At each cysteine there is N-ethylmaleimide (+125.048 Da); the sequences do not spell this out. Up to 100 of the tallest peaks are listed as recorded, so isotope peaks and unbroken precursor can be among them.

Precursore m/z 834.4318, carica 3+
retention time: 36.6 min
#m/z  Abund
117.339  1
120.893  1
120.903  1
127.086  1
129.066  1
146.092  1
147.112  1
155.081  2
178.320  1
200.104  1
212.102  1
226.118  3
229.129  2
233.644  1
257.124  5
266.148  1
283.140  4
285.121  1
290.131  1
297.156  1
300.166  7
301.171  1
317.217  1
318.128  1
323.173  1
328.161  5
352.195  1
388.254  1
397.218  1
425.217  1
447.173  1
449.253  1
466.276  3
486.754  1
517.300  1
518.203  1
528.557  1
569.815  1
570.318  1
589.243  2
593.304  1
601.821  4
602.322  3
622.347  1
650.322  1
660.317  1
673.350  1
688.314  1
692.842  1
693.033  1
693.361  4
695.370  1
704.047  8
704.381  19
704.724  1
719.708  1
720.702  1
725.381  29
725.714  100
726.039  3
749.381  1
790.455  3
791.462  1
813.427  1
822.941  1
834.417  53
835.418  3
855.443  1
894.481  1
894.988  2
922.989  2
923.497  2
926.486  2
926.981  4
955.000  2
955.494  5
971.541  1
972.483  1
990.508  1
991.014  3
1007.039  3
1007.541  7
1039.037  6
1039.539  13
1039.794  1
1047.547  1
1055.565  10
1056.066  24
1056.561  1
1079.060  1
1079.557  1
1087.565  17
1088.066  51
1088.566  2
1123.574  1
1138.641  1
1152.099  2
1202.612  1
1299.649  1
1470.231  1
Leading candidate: GAAGAPPAGPGGRPGQPPAM[Oxidation]PAGVPPPR (fairly confident)
PTMs: oxidation on M20 | Formula: C109H173N35O31S | Calculated monoisotopic mass: 2500.2757 Da | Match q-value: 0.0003 | Observed mass: 2500.274 Da
Assigned peaks:
129.07	b2
200.10	b3
229.13	a4
233.64	y4 2+
257.12	b4
300.17	a5
301.17	a5 iso1
328.16	b5
352.20	y3-NH3
397.22	a6
425.22	b6
449.25	y4-NH3
466.28	y4
593.30	b8
601.82	y12 2+
602.32	y12 2+ iso1
650.32	b9
790.46	y8
791.46	y8 iso1
894.48	y19-CH4SO 2+
894.99	y19-CH4SO 2+ iso1
926.49	y19 2+
926.98	y19 2+ iso1
955.00	y20 2+
955.49	y20 2+ iso1
990.51	y21 2+
1007.04	y22-CH4SO 2+
1007.54	y22-CH4SO 2+ iso1
1039.04	y22 2+
1039.54	y22 2+ iso1
1055.57	y23-CH4SO 2+
1056.07	y23-CH4SO 2+ iso1
1056.56	y23-CH4SO 2+ iso2
1079.06	y23-NH3 2+
1079.56	y23-NH3 2+ iso1
1087.57	y23 2+
1138.64	y12-CH4SO
1299.65	b16

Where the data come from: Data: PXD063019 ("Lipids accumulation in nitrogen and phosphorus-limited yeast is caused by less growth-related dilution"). Organisms in this study: Yarrowia lipolytica and Rhodotorula toruloides. The sample: strain: IFO0880; material: cells; method: label-free data-dependent acquisition, Orbitrap Fusion Lumos. Digested with trypsin. Fragmentation: HCD.